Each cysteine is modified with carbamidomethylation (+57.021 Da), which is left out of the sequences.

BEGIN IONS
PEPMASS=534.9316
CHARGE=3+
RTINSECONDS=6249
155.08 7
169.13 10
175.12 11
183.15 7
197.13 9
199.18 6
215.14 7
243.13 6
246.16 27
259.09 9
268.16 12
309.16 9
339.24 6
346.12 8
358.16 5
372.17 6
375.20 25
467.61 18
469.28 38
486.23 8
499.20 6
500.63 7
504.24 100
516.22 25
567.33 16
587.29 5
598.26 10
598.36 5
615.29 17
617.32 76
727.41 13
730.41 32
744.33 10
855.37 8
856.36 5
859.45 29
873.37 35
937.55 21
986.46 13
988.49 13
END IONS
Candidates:
1) LGCGQVEELIEEAR	very high
Mods: only the fixed ones
Formula: C66H111N19O25S
Bond coverage: 9 of 13
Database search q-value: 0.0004
Neutral mass: 1601.773 Da
Peak annotations:
ion	m/z
y1	175.12
y2	246.16
y3	375.20
y4	504.24
y5	617.32
y5^2+	309.16
y6	730.41
y7	859.45
y8	988.49
b5	516.22
b6	615.29
b7	744.33
b8	873.37
b9	986.46
y4-H2O	486.23
b5-NH3	499.20
b6-NH3	598.26
b8-H2O	855.37
b8-NH3	856.36
int(EL-CO)	215.14
int(EL)	243.13
int(EE)	259.09
int(CGQ)	346.12
int(VEE)	358.16
int(EEL)	372.17

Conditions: This one is from Arabidopsis thaliana. The digesting enzyme was trypsin.